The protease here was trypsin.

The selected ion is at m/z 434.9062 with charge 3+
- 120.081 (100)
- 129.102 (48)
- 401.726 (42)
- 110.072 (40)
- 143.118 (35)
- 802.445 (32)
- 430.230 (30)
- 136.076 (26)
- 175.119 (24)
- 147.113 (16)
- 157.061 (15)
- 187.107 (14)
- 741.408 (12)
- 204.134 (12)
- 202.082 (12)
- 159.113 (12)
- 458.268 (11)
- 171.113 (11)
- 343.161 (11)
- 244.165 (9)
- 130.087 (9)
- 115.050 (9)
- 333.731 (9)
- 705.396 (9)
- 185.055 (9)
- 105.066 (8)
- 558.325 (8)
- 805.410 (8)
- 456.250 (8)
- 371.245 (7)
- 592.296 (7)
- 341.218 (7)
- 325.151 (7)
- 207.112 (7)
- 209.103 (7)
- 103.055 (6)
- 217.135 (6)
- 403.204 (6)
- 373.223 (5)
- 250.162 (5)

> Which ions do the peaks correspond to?
m/z 120.081: imm F
m/z 129.102: y(1)-H2O
m/z 130.087: y(1)-NH3
m/z 147.113: y(1)
m/z 185.055: b(2)-NH3
m/z 187.107: y(2)-NH3
m/z 202.082: b(2)
m/z 204.134: y(2)
m/z 373.223: int. PFK
m/z 401.726: y(7)^2
m/z 430.230: y(4)
m/z 458.268: y(8)^2
m/z 558.325: y(5)
m/z 705.396: y(6)
m/z 802.445: y(7)

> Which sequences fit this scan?
SNSVLPFKPEGK (secure, 99%)